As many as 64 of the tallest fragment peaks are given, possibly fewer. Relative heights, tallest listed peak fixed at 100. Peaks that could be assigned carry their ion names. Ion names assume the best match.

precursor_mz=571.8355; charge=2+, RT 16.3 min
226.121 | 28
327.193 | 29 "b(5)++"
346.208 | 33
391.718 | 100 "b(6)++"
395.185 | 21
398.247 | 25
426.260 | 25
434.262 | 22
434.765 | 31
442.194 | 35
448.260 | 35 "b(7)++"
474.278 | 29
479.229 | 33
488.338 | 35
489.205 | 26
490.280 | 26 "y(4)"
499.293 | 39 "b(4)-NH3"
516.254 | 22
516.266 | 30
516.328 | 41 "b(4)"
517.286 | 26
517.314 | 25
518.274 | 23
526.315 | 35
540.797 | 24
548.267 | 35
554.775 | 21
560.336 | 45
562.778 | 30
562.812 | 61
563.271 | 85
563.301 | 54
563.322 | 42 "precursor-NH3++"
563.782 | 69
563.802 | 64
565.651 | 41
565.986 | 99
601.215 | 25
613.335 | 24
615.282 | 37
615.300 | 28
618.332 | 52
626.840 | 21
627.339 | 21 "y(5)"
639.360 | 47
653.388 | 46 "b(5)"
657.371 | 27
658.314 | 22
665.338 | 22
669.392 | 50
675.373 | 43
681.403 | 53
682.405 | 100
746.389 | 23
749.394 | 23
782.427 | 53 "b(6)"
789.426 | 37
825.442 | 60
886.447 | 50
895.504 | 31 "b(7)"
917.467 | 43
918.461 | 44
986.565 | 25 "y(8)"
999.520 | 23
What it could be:
  RIVFHEITK, near certain
Mods: none
Molecular formula: C53H87N15O13
Calculated mass: 1141.6608 Da
Share of listed intensity explained: 20%
Backbone bonds with an ion: 5 of 8
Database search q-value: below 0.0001
Precursor neutral mass: 1141.656 Da
Order not shown by the fragments: I2-F4, T8-K9
Another precursor seems to contribute: EGRPIKIENNTIAGAK, charge 3, m/z 570.99; its peaks: y(4) 346.208, y(6) 560.336, b(6) 681.403, y(9) 917.467

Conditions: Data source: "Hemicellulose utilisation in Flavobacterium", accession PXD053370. The origin of the sample is Flavobacterium sp. F52. The digesting enzyme was trypsin. The spectra were recorded on Orbitrap Fusion.